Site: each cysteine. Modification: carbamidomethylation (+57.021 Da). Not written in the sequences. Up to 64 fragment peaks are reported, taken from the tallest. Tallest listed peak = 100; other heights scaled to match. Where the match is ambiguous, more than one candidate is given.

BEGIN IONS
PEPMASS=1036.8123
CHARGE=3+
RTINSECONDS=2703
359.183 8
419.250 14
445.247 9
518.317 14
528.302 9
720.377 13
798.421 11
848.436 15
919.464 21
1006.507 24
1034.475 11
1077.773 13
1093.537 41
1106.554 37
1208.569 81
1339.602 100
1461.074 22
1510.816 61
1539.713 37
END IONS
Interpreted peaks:
mz,ion
359.183,b3
419.250,y3
518.317,y4
720.377,y6
848.436,y7
919.464,y8
1006.507,y9
1093.537,y10
1208.569,y11
1339.602,y12
1539.713,y14
Ranked matches:
1. QMVTTFGM(ox)SDIGPWSLMDSSAQSDVIMR with an M+2 precursor (prob. 40%)
2. QM(ox)VTTFGMSDIGPWSLMDSSAQSDVIMR with an M+2 precursor (prob. 25%)
3. QMVTTFGMSDIGPW(ox)SLMDSSAQSDVIMR with an M+2 precursor (prob. 20%)
The site of the modification is ambiguous.

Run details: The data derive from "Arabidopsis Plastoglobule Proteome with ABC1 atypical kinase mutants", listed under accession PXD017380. Organism: Arabidopsis thaliana. The study asks how loss of ABC1 atypical kinases changes the protein composition of chloroplast plastoglobules and thylakoids in Arabidopsis. Wild type and null mutants abc1k1, abc1k3 and abc1k6 were grown on soil, and plastoglobule and thylakoid proteins were separated on two gels (biological replicates). Each lane was cut into gel slices and analysed by label-free LC-MS/MS. Conditions of this sample: strain: Col-0; time: 2.5 weeks growth; medium: soil, 16 hour photoperiod. Digestion protease: trypsin. The experiment used Q Exactive as its mass spectrometer.